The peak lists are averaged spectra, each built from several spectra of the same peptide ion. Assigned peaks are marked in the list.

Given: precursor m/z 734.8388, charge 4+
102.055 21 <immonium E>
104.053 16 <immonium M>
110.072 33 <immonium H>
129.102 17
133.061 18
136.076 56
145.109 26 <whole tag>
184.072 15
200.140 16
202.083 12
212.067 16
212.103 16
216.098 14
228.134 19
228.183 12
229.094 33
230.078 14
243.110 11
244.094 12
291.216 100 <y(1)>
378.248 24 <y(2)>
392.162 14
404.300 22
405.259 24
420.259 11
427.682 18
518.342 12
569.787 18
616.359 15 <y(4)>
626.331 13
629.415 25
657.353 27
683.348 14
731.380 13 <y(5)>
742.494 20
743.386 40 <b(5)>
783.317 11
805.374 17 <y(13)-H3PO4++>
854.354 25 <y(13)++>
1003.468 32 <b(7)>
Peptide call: (+144.10)-NQINEMEIISNS(+79.97)VEENHDTHSK(+144.10) [0.55]; or (+144.10)-NQINEMEIIS(+79.97)NSVEENHDTHSK(+144.10) [0.35]
Localization is not certain.

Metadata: Taxonomy: Plasmodium falciparum. The fragmentation method was HCD.